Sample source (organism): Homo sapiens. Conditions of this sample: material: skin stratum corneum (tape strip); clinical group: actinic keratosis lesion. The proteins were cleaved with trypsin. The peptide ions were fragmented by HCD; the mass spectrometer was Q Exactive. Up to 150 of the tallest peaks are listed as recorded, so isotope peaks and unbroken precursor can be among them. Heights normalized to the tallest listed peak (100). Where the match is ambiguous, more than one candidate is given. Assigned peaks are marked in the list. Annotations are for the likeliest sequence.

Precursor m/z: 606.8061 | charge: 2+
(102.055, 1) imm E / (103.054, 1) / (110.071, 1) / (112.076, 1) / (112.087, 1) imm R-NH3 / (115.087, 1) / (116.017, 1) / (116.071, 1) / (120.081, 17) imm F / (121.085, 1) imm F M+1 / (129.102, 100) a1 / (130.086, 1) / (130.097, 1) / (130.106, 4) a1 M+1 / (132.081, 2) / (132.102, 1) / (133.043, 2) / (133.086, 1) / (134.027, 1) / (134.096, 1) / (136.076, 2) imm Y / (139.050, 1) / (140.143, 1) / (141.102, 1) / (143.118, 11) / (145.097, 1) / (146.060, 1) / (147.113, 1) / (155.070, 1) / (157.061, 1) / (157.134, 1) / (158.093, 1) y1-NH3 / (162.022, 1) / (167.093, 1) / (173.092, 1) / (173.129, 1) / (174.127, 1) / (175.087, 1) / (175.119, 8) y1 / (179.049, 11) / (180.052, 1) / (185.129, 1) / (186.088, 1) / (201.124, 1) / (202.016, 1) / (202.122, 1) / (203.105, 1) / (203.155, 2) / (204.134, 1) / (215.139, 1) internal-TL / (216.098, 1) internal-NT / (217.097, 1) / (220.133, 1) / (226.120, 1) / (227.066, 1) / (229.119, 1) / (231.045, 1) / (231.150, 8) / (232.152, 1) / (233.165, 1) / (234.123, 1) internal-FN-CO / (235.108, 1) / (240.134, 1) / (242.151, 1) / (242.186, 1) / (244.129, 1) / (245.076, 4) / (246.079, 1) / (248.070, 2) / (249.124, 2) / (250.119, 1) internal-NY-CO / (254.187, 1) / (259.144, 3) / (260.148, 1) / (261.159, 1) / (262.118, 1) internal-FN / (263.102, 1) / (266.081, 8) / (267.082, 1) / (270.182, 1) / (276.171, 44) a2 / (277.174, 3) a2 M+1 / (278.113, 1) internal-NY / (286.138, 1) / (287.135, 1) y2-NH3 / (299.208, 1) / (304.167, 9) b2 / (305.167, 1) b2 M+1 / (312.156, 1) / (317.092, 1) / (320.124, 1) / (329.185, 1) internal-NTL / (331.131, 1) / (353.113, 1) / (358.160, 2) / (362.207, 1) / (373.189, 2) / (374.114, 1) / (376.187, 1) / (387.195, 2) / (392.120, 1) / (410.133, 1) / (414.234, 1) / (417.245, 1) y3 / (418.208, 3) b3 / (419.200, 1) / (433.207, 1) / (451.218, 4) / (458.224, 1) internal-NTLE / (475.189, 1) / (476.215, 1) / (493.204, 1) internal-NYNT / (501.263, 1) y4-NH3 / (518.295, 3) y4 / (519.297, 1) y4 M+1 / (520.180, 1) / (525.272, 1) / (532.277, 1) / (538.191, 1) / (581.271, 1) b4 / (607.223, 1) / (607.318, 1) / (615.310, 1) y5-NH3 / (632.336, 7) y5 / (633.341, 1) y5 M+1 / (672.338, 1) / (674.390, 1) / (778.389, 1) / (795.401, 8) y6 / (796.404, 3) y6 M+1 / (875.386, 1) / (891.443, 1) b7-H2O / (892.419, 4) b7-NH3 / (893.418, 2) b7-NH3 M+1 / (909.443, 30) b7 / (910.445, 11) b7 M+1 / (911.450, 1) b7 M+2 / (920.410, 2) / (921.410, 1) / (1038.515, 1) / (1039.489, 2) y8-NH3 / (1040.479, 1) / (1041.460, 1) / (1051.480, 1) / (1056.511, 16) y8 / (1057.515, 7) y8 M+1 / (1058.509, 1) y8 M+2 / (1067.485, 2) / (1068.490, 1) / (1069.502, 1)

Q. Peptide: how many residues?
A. Residues: 9.

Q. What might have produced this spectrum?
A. [Carbamidomethyl]-VFNYNTLER (confidence 90%)

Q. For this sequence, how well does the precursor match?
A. Theory gives m/z 606.8040; the error is then +3.4 ppm.

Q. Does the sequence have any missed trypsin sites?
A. None.

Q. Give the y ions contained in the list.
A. y1, y3, y4, y5, y6 and y8.